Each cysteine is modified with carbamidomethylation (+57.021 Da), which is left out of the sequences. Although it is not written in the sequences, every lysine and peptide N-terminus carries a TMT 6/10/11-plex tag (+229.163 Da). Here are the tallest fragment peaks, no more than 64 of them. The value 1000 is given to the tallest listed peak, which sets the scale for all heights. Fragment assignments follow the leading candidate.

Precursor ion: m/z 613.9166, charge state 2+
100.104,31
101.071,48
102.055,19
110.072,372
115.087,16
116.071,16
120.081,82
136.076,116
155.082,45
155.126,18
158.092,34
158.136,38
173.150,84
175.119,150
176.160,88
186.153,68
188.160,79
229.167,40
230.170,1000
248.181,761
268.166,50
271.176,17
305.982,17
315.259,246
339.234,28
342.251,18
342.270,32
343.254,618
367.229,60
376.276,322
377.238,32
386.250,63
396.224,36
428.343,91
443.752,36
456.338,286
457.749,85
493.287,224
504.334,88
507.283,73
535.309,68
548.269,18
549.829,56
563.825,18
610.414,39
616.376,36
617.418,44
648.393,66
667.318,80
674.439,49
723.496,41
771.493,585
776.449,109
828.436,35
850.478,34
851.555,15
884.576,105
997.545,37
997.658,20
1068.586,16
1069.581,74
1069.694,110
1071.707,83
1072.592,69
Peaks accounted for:
m/z 376.276: y(1)+ +K
m/z 504.334: y(2)+ +Q
m/z 617.418: y(3)+ +L
m/z 674.439: y(4)+ +G
m/z 771.493: y(5)+ +P
m/z 386.250: y(5)++
m/z 884.576: y(6)+ +L
m/z 343.254: b(1)+ +L
m/z 456.338: b(2)+ +L
m/z 610.414: b(4)+ +PG
m/z 723.496: b(5)+ +L
m/z 851.555: b(6)+ +Q
m/z 315.259: a(1)+
m/z 428.343: a(2)+
m/z 268.166: internal LPG
m/z 396.224: internal PGLQ
m/z 101.071: immonium Q
m/z 230.170: tag ion
Top hit: LLPGLQK
Conf.: near certain
Lower-ranked matches: none
Modified residues: only the fixed ones; Monoisotopic mass: 1225.8164 Da; Matched intensity: 51%; Measured neutral mass: 1225.819 Da

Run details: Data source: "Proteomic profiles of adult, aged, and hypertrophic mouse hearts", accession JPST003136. organism=Mus musculus. Sample conditions: strain: C57BL/6J; material: heart left ventricle. The protease used was trypsin. Instrument and fragmentation method: Q Exactive, HCD.